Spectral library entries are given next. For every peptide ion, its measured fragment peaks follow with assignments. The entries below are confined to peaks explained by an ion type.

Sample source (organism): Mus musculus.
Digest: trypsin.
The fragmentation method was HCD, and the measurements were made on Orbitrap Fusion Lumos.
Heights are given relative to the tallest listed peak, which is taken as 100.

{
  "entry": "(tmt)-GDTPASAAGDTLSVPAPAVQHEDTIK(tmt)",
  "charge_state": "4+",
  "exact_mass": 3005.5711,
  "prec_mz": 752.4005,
  "mass": [141.1019, 169.0968, 217.0818, 230.1698, 256.0928, 268.1654, 274.1033, 284.1603, 337.1868, 376.2757, 396.2241, 402.2186, 436.2555, 486.2711, 489.3600, 503.2664, 533.2833, 541.7930, 590.4080, 643.3619, 671.3565, 683.8803, 684.3820, 705.4346, 719.3987, 719.8995, 740.3782, 758.3883, 767.9254, 768.4268, 801.4305, 811.4141, 829.4256, 834.4773, 900.4627, 957.4836, 971.5356, 1072.5109, 1082.5730, 1099.5950, 1155.5469, 1156.5522, 1173.5594, 1198.6633, 1199.6663, 1355.6650, 1356.6687, 1366.7601, 1367.7567, 1534.8406, 1535.8450],
  "rel_int": [23, 52, 20, 29, 12, 31, 15, 19, 29, 76, 18, 31, 13, 16, 18, 70, 12, 15, 38, 15, 64, 92, 100, 49, 13, 15, 78, 66, 47, 78, 14, 16, 86, 63, 51, 23, 88, 43, 25, 27, 17, 21, 12, 13, 17, 12, 13, 20, 23, 12, 19],
  "label": ["internal PA-CO", "internal PA", "internal DT", "cleaved tag", "internal GDT-H2O", "internal VPA", "internal GDT", "internal SVP", "internal PAPA", "y(1)", "internal PAVQ", "b(2)", "internal PAPAV", "y(6)^2", "y(2)", "b(3)", "internal PAVQH", "y(7)-NH3^2", "y(3)", "a(5)", "b(5)", "y(10)^2", "y(10)^2 isotope", "y(4)", "y(11)^2", "y(11)^2 isotope", "b(6)-H2O", "b(6)", "y(12)^2", "y(12)^2 isotope", "a(7)", "b(7)-H2O", "b(7)", "y(5)", "b(8)", "b(9)", "y(6)", "b(10)", "y(7)-NH3", "y(7)", "b(11)-H2O", "b(11)-H2O isotope", "b(11)", "y(8)", "y(8) isotope", "b(13)-H2O", "b(13)-H2O isotope", "y(10)", "y(10) isotope", "y(12)", "y(12) isotope"]
}
Posterior probability: 99%

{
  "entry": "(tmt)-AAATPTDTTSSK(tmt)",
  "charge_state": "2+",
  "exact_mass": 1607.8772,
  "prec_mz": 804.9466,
  "mass": [230.1702, 273.2126, 301.2078, 372.2441, 376.2760, 443.2816, 544.3293, 550.3414, 651.3870, 752.4351, 867.4631, 1065.5626],
  "rel_int": [100, 18, 34, 44, 30, 64, 66, 30, 20, 27, 23, 68],
  "label": ["cleaved tag", "a(1)", "b(1)", "b(2)", "y(1)", "b(3)", "b(4)", "y(3)", "y(4)", "y(5)", "y(6)", "y(8)"]
}
Posterior probability: 99%

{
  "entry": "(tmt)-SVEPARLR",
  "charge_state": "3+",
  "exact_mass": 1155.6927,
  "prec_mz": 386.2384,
  "mass": [141.1023, 157.1085, 158.0925, 169.0973, 175.1190, 222.6558, 230.1703, 258.1745, 270.1928, 288.2033, 289.2075, 298.1877, 306.7009, 317.2024, 341.2298, 427.2778, 438.2824, 444.3044, 498.3149, 515.3412, 545.3134, 595.3673, 612.3939],
  "rel_int": [19, 4, 6, 14, 57, 3, 28, 7, 3, 7, 15, 20, 100, 48, 5, 25, 10, 6, 67, 15, 91, 16, 5],
  "label": ["internal PA-CO", "y(1)-H2O", "y(1)-NH3", "internal PA", "y(1)", "y(3)^2", "cleaved tag", "y(4)^2", "y(2)-H2O", "y(2)", "a(1)", "y(5)-NH3^2", "y(5)^2", "b(1)", "internal ARL", "y(3)-NH3", "internal PARL", "y(3)", "y(4)-NH3", "y(4)", "b(3)", "y(5)-NH3", "y(5)"]
}
Posterior probability: 99%

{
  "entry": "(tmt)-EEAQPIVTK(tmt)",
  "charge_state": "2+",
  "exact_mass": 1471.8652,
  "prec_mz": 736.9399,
  "mass": [183.1491, 211.1441, 226.1186, 230.1701, 310.2127, 331.2180, 359.2128, 376.2758, 460.2606, 477.3235, 488.2556, 531.2975, 559.2925, 576.3920, 659.3560, 669.3408, 687.3509, 689.4752, 727.9337, 728.4263, 768.5161, 784.4039, 786.5283, 869.4914, 896.5756, 897.4873, 897.5607, 914.5865, 968.5621, 985.6237, 996.5556, 1079.5946, 1096.6571, 1097.6050, 1114.6661],
  "rel_int": [6, 6, 3, 51, 4, 15, 25, 30, 15, 43, 47, 12, 49, 33, 32, 3, 100, 9, 5, 8, 2, 12, 98, 11, 4, 28, 10, 7, 5, 12, 21, 2, 2, 5, 10],
  "label": ["internal PI-CO", "internal PI", "internal QP", "cleaved tag", "internal PIV", "a(1)", "b(1)", "y(1)", "a(2)", "y(2)", "b(2)", "a(3)", "b(3)", "y(3)", "a(4)", "b(4)-H2O", "b(4)", "y(4)", "parent-H2O^2", "parent-NH3^2", "y(5)-H2O", "b(5)", "y(5)", "a(6)", "y(6)-H2O", "b(6)", "y(6)-NH3", "y(6)", "a(7)", "y(7)", "b(7)", "b(8)-H2O", "y(8)-H2O", "b(8)", "y(8)"]
}
Posterior probability: 99%

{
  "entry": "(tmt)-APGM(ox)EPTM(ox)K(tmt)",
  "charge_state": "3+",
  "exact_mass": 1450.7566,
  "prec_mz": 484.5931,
  "mass": [230.1699, 273.2121, 301.2072, 302.1168, 361.2098, 376.2756, 398.2598, 427.2861, 431.1602, 455.2816, 459.3127, 523.3109, 538.3184, 560.3604, 602.3172, 606.3488, 624.3586, 657.4131, 667.3611, 703.3618, 721.4103, 731.3596],
  "rel_int": [47, 14, 51, 5, 7, 65, 4, 4, 4, 100, 42, 19, 24, 30, 21, 5, 18, 28, 22, 5, 6, 14],
  "label": ["cleaved tag", "a(1)", "b(1)", "internal PGM(ox)", "y(4)^2", "y(1)", "b(2)", "a(3)", "internal PGM(ox)E", "b(3)", "y(2)-CH4SO", "y(2)", "b(4)-CH4SO", "y(3)-CH4SO", "b(4)", "y(3)-H2O", "y(3)", "y(4)-CH4SO", "b(5)-CH4SO", "a(5)", "y(4)", "b(5)"]
}
Posterior probability: 99%

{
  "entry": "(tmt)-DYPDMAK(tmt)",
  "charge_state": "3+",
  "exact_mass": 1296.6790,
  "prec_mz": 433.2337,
  "mass": [136.0756, 213.0870, 230.1701, 345.1972, 359.2493, 376.2758, 429.3024, 447.3129, 480.2656, 508.2605, 561.3253, 578.3533, 605.3126, 675.3690, 676.3508, 693.3801, 720.3399, 823.3851, 851.3792],
  "rel_int": [6, 8, 41, 78, 3, 85, 1, 85, 41, 84, 1, 18, 5, 1, 2, 8, 100, 1, 2],
  "label": ["imm(Y)", "internal PD", "cleaved tag", "b(1)", "y(1)-NH3", "y(1)", "y(2)-H2O", "y(2)", "a(2)", "b(2)", "y(3)-NH3", "y(3)", "b(3)", "y(4)-H2O", "y(4)-NH3", "y(4)", "b(4)", "a(5)", "b(5)"]
}
Posterior probability: 99%